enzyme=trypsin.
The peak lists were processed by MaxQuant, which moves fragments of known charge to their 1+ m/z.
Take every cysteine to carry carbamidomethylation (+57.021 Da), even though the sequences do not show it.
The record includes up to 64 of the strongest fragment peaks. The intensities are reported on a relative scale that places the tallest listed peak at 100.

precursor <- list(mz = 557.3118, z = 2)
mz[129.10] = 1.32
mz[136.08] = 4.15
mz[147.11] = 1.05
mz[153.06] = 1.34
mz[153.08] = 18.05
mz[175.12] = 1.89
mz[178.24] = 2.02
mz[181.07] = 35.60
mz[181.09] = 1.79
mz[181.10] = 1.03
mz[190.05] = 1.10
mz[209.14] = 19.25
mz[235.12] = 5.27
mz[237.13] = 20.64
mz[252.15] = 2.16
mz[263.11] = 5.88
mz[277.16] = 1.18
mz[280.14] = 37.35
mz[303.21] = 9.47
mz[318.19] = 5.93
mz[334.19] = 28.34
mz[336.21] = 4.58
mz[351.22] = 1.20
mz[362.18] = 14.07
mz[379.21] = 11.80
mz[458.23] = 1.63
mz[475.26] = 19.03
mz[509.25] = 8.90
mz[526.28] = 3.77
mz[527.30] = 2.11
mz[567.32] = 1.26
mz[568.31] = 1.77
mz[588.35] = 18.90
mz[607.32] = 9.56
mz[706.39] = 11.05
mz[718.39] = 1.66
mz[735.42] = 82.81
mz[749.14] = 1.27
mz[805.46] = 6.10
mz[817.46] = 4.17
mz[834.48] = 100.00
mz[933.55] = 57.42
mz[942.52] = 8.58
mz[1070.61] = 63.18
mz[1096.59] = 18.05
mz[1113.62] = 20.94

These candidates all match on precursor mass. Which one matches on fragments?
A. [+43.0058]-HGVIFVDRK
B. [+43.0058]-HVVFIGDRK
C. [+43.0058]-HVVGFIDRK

It is B, [+43.0058]-HVVFIGDRK. b and y ions with a match: 4 for A, 11 for B and 8 for C.

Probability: 85%
Fragment assignments:
* 129.10 = y1-H2O
* 147.11 = y1
* 153.08 = a1
* 181.07 = b1
* 252.15 = a2
* 280.14 = b2
* 303.21 = y2
* 351.22 = a3
* 379.21 = b3
* 458.23 = y4-NH3
* 475.26 = y4
* 526.28 = b4
* 588.35 = y5
* 718.39 = y6-NH3
* 735.42 = y6
* 817.46 = y7-NH3
* 834.48 = y7
* 933.55 = y8
* 1113.62 = prec